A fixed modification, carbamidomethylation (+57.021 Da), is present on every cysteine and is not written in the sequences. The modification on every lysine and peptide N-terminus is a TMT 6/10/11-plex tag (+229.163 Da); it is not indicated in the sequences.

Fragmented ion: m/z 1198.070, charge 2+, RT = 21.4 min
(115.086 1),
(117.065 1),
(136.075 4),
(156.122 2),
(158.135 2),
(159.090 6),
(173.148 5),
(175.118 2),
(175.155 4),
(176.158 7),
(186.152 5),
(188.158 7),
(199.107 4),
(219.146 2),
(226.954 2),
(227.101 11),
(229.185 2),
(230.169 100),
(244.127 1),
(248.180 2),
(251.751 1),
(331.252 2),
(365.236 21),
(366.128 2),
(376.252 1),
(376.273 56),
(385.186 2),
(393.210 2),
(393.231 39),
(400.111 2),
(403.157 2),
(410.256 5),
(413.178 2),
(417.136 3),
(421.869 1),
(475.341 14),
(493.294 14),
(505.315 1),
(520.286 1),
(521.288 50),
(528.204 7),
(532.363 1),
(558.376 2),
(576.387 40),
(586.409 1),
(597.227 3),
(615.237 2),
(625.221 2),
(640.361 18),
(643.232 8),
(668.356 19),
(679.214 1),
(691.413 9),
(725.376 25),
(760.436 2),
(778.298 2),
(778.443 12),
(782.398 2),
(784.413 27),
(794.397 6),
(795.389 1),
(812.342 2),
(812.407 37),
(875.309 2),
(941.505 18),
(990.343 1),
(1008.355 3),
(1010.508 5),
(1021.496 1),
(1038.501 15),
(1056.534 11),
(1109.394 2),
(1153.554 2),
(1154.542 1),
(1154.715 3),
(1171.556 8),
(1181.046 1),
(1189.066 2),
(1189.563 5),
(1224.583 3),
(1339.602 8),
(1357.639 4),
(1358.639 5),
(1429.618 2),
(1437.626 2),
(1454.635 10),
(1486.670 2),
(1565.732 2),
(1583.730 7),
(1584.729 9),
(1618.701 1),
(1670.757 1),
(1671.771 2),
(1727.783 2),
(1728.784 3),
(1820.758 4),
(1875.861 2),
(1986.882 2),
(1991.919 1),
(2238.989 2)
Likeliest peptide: YQFGSPEWDDYSDTVK (high, 99%)
Modified residues: only the fixed ones | Chemical formula: C104[13C]8H157N21[15N]2O35 | Calculated monoisotopic mass: 2394.1422 Da | Bonds covered: 15 of 15 | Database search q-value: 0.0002 | Residues whose order the peaks leave open: none
Interpreted peaks: 376.273 [y1], 475.341 [y2], 576.387 [y3], 691.413 [y4], 778.443 [y5], 941.505 [y6], 1056.534 [y7], 1171.556 [y8], 1357.639 [y9], 1486.670 [y10], 1583.730 [y11], 1670.757 [y12], 1727.783 [y13], 393.231 [b1], 521.288 [b2], 668.356 [b3], 725.376 [b4], 812.407 [b5], 1038.501 [b7], 1224.583 [b8], 1339.602 [b9], 1454.635 [b10], 558.376 [y3-18], 760.436 [y5-18], 1153.554 [y8-18], 1154.542 [y8-17], 1565.732 [y11-18], 794.397 [b5-18], 795.389 [b5-17], 365.236 [a1], 493.294 [a2], 640.361 [a3], 784.413 [a5], 1010.508 [a7], 1189.066 [precursor-18^2], 1189.563 [precursor-17^2], 199.107 [PE-28 internal], 227.101 [PE internal], 366.128 [DYS internal], 413.178 [PEW internal], 417.136 [WDD internal], 528.204 [PEWD internal], 643.232 [PEWDD internal], 136.075 [imm Y], 159.090 [imm W], 230.169 [intact tag], 1358.639 [y9 isotope], 1584.729 [y11 isotope], 1671.771 [y12 isotope], 1728.784 [y13 isotope]

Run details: They suggest casein labelled with tandem mass tags (TMT) and measured in four runs, possibly as a method or standard test. Peptides were produced with trypsin as the protease. Fragment ions were generated by HCD.